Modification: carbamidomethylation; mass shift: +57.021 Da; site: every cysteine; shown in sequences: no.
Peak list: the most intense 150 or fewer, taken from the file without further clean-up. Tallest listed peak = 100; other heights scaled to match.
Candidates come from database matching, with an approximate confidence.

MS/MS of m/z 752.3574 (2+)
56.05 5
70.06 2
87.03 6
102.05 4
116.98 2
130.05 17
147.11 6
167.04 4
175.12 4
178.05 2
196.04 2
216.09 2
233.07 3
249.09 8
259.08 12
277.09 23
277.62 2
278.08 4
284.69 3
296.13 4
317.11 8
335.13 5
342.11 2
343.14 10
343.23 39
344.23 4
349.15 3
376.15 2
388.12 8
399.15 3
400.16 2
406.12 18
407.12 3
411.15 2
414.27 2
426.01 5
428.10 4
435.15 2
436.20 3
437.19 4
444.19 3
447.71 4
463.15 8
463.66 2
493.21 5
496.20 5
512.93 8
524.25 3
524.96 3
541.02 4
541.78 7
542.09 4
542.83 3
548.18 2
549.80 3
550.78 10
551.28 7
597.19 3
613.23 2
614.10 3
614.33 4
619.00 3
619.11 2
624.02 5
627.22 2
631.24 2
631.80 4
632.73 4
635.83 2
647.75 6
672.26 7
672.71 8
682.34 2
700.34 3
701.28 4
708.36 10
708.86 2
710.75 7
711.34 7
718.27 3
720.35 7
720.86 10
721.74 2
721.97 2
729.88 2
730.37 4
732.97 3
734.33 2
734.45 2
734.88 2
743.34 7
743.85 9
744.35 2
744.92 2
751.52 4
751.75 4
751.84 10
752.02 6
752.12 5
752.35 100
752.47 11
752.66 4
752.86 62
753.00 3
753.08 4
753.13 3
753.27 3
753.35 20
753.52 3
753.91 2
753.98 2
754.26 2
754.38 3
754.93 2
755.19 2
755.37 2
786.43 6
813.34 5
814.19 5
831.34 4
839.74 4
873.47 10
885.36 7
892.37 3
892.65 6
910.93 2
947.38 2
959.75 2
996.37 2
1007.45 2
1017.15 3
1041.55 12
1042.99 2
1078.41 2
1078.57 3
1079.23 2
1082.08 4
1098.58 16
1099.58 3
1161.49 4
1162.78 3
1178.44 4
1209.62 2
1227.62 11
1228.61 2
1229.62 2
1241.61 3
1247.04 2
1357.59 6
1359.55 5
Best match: M(+15.99)EEGPASLDSGAPVK
Estimated probability: 0.99
Close rivals: none close
Molecular formula: C62H102N16O25S
Theoretical neutral mass: 1502.6923 Da
Precursor error: +5.3 ppm
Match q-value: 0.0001
Protein: Halocyanin (petE, I3R2S6)
Taxon: Haloferax mediterranei
Measured neutral mass: 1502.700 Da
Assignments: 147.11 [y1+ +K], 343.23 [y3+ +PV], 414.27 [y4+ +A], 786.43 [y8+], 873.47 [y9+ +S], 1041.55 [y11+ +PA], 1098.58 [y12+ +G], 549.80 [y12++], 1227.62 [y13+ +E], 277.09 [b2+ +M(+15.99)E], 406.12 [b3+ +E], 463.15 [b4+ +G], 631.24 [b6+ +PA], 718.27 [b7+ +S], 831.34 [b8+ +L], 1161.49 [b12+], 1357.59 [b14+ +PV], 1209.62 [y13-H2O+], 259.08 [b2-H2O+], 388.12 [b3-H2O+], 496.20 [b5-CH4SO+], 613.23 [b6-H2O+], 813.34 [b8-H2O+], 249.09 [a2+], 435.15 [a4+], 720.35 [p-CH4SO++], 743.34 [p-H2O++], 743.85 [p-NH3++], 752.35 [p++], 70.06 [Imm-P], 720.86 [p-CH4SO++ iso1], 744.35 [p-NH3++ iso1], 752.86 [p++ iso1], 1099.58 [y12+ iso1]

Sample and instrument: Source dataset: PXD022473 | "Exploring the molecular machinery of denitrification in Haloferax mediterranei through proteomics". Organism(s): Haloferax mediterranei ATCC 33500. Sample details: strain: R-4 (ATCC 33500); material: membrane fraction (detergent micelles); genotype: wild type; treatment: anaerobic with 50 mM nitrate (denitrifying); time: 6 days anaerobic incubation; medium: 20% salt water with 0.5% yeast extract; extract: Triton X-100 solubilised membrane proteins; method: reversed-phase peptide LC, positive ESI QTOF, Auto MS/MS. Proteins were proteolysed with trypsin. Tandem mass spectra were obtained by CID.